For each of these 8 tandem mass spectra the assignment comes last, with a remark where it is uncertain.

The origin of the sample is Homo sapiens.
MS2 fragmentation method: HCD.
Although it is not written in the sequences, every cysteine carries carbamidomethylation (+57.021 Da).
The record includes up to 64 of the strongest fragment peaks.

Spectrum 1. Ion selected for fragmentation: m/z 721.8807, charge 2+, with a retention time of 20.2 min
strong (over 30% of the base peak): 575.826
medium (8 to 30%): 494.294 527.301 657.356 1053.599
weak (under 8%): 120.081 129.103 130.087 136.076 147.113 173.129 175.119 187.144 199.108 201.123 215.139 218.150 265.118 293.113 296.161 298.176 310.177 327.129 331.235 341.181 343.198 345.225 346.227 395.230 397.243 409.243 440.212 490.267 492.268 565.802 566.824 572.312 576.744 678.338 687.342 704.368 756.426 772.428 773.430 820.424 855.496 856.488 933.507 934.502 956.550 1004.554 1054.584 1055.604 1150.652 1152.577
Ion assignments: 129.103 is y1-H2O+; 130.087 is y1-NH3+; 136.076 is imm. Y; 147.113 is y1+; 199.108 is int(PT); 201.123 is y2-NH3+; 218.150 is y2+; 265.118 is a2+; 293.113 is b2+; 296.161 is int(PPT); 298.176 is int(PTV); 327.129 is int(PGGD); 331.235 is y3+; 395.230 is int(PPTV); 397.243 is int(PTVV); 440.212 is int(PGGDL); 494.294 is int(PPTVV); 527.301 is y11++; 566.824 is y12-H2O++; 575.826 is y12++; 657.356 is y7+; 687.342 is b6+; 756.426 is y8+; 855.496 is y9+; 956.550 is y10+; 1053.599 is y11+; 1150.652 is y12+
Candidates:
#1 YQ(deam)PPTVVPGGDLAK | 0.99
PTMs: deamidation on Q2
Error: +1.1 ppm

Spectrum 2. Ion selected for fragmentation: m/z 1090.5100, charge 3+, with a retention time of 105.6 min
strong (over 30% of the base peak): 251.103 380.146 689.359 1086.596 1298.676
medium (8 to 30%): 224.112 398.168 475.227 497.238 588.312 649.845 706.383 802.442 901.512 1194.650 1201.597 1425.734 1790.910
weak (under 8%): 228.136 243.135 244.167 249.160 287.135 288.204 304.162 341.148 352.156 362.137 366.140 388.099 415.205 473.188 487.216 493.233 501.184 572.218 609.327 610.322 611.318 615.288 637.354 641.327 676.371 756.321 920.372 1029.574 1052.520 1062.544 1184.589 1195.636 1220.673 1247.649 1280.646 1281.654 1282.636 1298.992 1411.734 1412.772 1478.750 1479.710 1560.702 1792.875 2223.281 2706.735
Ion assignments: 228.136 is int(QV); 243.135 is int(EL); 251.103 is int(SY); 287.135 is y2-NH3+; 304.162 is y2+; 362.137 is int(SYE-H2O); 380.146 is int(SYE); 398.168 is int(PDGQ); 475.227 is y4+; 493.233 is int(SYEL); 497.238 is int(PDGQV); 588.312 is y5+; 610.322 is int(PDGQVI); 641.327 is y12-NH3++; 649.845 is y12++; 689.359 is y6+; 706.383 is y13++; 802.442 is y7+; 901.512 is y8+; 1029.574 is y9+; 1086.596 is y10+; 1184.589 is y11-NH3+; 1281.654 is y12-NH3+; 1298.676 is y12+; 1790.910 is y16+
Candidates:
#1 (ac)-QEMAMAASSSSVEKSYELPDGQVITIGNER | 0.90
PTMs: acetylation on the N-terminus
Error: -4.5 ppm
Taxon: Homo sapiens

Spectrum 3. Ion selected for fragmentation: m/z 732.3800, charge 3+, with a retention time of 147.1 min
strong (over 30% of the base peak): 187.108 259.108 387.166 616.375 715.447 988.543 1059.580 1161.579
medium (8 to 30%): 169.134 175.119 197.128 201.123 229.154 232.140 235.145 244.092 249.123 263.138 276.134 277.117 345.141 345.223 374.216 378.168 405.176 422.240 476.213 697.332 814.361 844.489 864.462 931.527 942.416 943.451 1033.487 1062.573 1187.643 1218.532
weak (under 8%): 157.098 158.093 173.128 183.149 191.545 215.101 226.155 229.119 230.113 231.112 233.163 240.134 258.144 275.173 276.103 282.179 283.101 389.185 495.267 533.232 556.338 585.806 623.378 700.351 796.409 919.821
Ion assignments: 158.093 is y1-NH3+; 175.119 is y1+; 201.123 is a2+; 229.119 is b2+; 232.140 is y2+; 240.134 is int(VSA-H2O); 258.144 is int(VSA); 345.141 is int(AGSE); 345.223 is y3+; 585.806 is y12-NH3++; 616.375 is y6+; 715.447 is y7+; 844.489 is y8+; 931.527 is y9+; 988.543 is y10+; 1059.580 is y11+; 1187.643 is y12+
Candidates:
#1 IDN(deam)IFRFTQAGSEVSALLGR | 0.70
#2 IDNIFRFTQAGSEVSALLGR at M+1 | 0.10
#3 IDNIFRFTQ(deam)AGSEVSALLGR | 0.10
Taxon: Homo sapiens

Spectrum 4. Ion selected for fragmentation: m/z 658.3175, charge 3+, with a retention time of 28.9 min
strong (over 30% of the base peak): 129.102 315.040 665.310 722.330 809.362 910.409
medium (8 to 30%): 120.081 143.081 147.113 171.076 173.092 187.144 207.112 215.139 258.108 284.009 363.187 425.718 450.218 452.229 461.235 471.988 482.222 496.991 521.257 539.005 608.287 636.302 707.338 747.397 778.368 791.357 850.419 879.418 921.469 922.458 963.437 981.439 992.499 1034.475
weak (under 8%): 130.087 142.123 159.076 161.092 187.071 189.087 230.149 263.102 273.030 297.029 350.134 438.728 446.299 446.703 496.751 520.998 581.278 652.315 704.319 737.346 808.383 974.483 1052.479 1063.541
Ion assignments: 120.081 is imm. F; 129.102 is y1-H2O+; 130.087 is y1-NH3+; 143.081 is int(AA); 147.113 is y1+; 159.076 is int(GT); 161.092 is int(TS-CO); 171.076 is int(TS-H2O); 173.092 is y3-H2O++; 187.071 is int(DA); 189.087 is int(TS); 258.108 is int(DAA); 263.102 is int(FD); 350.134 is int(SFD); 363.187 is y3+; 446.703 is y10-H2O++; 450.218 is y4+; 482.222 is y11-H2O++; 521.257 is y5+; 608.287 is y6+; 665.310 is y7+; 704.319 is y8-H2O+; 722.330 is y8+; 791.357 is y9-H2O+; 809.362 is y9+; 910.409 is y10+; 963.437 is y11-H2O+; 981.439 is y11+; 1034.475 is y12-H2O+; 1052.479 is y12+
Candidates:
#1 SVRGTSFDAAATSGGSASSEK | 0.90
PTMs: none
Error: +8.8 ppm
Taxon: Homo sapiens

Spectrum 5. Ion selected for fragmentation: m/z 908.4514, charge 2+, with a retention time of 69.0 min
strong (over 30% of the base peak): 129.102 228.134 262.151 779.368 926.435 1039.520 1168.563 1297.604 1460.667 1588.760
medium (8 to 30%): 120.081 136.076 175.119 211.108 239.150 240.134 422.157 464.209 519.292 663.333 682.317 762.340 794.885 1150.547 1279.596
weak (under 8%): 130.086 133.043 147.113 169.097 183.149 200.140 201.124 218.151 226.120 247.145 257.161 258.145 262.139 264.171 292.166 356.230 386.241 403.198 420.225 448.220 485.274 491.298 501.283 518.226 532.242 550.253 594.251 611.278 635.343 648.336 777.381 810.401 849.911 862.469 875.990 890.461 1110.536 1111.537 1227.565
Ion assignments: 120.081 is imm. F; 136.076 is imm. Y; 169.097 is int(PA); 175.119 is y1+; 200.140 is a2+; 211.108 is b2-NH3+; 228.134 is b2+; 257.161 is int(QK); 262.151 is y2+; 264.171 is int(KY-CO); 292.166 is int(KY); 356.230 is b3+; 403.198 is int(PAFS); 420.225 is int(QKY); 422.157 is int(YEE); 464.209 is y4+; 491.298 is a4+; 501.283 is b4-H2O+; 518.226 is int(PAFSD); 519.292 is b4+; 550.253 is int(KYEE); 594.251 is y5-NH3+; 611.278 is y5+; 648.336 is b5+; 682.317 is y6+; 762.340 is y7-NH3+; 777.381 is b6+; 779.368 is y7+; 794.885 is y13++; 849.911 is y14-H2O++; 862.469 is a7+; 890.461 is b7+; 926.435 is y8+; 1039.520 is y9+; 1150.547 is y10-H2O+; 1168.563 is y10+; 1279.596 is y11-H2O+; 1297.604 is y11+; 1460.667 is y12+; 1588.760 is y13+
Candidates:
#1 VQKYEELFPAFSDSR | 0.99
PTMs: none
Error: +2.4 ppm
Taxon: Homo sapiens

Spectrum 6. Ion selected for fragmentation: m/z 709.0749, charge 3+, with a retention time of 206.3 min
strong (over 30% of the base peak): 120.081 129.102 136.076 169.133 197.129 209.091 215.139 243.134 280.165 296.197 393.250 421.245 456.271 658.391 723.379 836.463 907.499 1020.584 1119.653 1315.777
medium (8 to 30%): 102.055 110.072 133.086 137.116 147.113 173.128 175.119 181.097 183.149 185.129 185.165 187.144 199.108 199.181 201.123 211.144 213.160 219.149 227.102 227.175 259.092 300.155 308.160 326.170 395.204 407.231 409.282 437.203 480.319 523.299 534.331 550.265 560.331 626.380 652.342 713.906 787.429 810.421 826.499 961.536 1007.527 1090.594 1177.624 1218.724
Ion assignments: 102.055 is a1+; 136.076 is imm. Y; 169.133 is int(PV-CO); 175.119 is y1+; 185.129 is int(LA); 185.165 is int(VL-CO); 197.129 is int(PV); 199.108 is a2+; 199.181 is int(LL-CO); 209.091 is b2-H2O+; 213.160 is int(VL); 215.139 is int(LE-CO); 227.102 is b2+; 227.175 is int(LL); 243.134 is int(LE); 259.092 is int(EE); 296.197 is int(PVV); 308.160 is b3-H2O+; 326.170 is b3+; 395.204 is y3+; 409.282 is int(PVVL); 421.245 is b4-H2O+; 480.319 is int(PVVLA); 523.299 is y4+; 534.331 is b5-H2O+; 560.331 is y10++; 652.342 is y5+; 658.391 is y12++; 713.906 is y13-H2O++; 723.379 is y6+; 787.429 is y14++; 810.421 is b7+; 836.463 is y7+; 907.499 is y8+; 1020.584 is y9+; 1119.653 is y10+; 1218.724 is y11+; 1315.777 is y12+
Candidates:
#1 EPVLLEEPVVLALAEKYGR | 0.99
PTMs: none
Error: +9.3 ppm
Taxon: Homo sapiens

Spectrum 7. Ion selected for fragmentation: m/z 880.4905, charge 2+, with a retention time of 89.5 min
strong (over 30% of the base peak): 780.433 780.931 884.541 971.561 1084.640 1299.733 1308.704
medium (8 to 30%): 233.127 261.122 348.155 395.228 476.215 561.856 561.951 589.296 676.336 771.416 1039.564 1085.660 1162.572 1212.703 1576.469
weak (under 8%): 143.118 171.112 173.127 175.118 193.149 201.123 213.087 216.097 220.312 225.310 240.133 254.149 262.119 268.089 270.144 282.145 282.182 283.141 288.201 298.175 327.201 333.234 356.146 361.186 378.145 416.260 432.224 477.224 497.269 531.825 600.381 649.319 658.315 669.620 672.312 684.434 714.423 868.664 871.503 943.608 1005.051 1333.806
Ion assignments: 143.118 is int(GL-CO); 171.112 is int(GL); 173.127 is a2+; 175.118 is y1+; 201.123 is b2+; 216.097 is int(SQ); 233.127 is int(PY-CO); 261.122 is int(PY); 288.201 is y2+; 298.175 is b3+; 348.155 is int(PYS); 416.260 is y3+; 476.215 is int(PYSQ); 589.296 is int(PYSQI); 600.381 is y5+; 658.315 is b6-H2O+; 714.423 is y6+; 780.433 is y14++; 780.931 is y14++ isotope; 971.561 is y9+; 1084.640 is y10+; 1212.703 is y11+; 1299.733 is y12+
Candidates:
#1 SLPYSQISGLNALQLR | 0.99
PTMs: none
Error: +2.1 ppm
Taxon: Homo sapiens

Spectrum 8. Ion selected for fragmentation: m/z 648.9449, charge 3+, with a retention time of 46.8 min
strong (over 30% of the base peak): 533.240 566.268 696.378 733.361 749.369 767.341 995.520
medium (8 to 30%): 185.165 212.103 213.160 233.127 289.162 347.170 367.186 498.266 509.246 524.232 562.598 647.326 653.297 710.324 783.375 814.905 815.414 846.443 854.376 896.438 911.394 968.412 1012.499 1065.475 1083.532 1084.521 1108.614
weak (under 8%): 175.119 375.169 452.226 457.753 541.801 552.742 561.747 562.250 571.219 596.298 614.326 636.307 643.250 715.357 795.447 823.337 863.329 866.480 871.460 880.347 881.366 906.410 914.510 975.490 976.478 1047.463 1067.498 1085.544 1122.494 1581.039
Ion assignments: 175.119 is y1+; 212.103 is b3+; 289.162 is y3+; 347.170 is a4+; 375.169 is b4+; 452.226 is y4+; 509.246 is y5+; 524.232 is y13-H2O++; 533.240 is y13++; 552.742 is y14-H2O++; 561.747 is y14++; 562.250 is y14++ isotope; 566.268 is y6+; 643.250 is b8-NH3+; 653.297 is y7+; 710.324 is y8+; 767.341 is y9+; 823.337 is b9+; 854.376 is y10+; 863.329 is b10-NH3+; 880.347 is b10+; 911.394 is y11+; 968.412 is y12+; 1047.463 is y13-H2O+; 1065.475 is y13+; 1122.494 is y14+
Candidates:
#1 GGPYGGGNYGPGGSGGSGGYGGR | 0.99
PTMs: none
Error: -0.9 ppm
Taxon: Homo sapiens